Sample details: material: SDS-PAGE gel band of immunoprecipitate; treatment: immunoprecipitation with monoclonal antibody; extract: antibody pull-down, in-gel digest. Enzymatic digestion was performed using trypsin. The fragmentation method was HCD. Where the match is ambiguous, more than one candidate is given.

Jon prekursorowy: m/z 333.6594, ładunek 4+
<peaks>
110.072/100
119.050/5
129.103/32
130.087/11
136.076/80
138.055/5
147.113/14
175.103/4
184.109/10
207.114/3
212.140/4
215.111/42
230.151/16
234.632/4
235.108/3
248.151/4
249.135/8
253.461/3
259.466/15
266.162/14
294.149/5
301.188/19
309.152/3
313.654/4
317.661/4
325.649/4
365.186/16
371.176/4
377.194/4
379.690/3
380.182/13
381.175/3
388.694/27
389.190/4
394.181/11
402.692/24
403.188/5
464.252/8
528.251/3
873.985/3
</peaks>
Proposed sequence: HKETGNHYAM(+15.99)K
Chance of being right: 99%
Also possible: none close
Modifications: oxidation on M10; Elemental formula: C56H86N18O18S; Monoisotopic mass: 1330.6088 Da; Mass error: -0.2 ppm; Cleavages seen: 5 of 10; Protein: cAMP-dependent protein kinase catalytic subunit alpha (PRKACA, P17612); Location: 63-73; Order not shown by the fragments: H1-K2, E3-H7
Peak labels:
mz,ion
110.072,immonium H
129.103,y1-H2O
130.087,y1-NH3
136.076,immonium Y
147.113,y1
207.114,internal YA-CO
230.151,y2-CH4SO
235.108,internal YA
248.151,b2-H2O
249.135,b2-NH3
266.162,b2
294.149,y2
301.188,y3-CH4SO
317.661,parent-CH4SO++++
325.649,b6-NH3++
365.186,y3
377.194,b3-H2O
394.181,b7-NH3++
402.692,b7++
464.252,y4-CH4SO
528.251,y4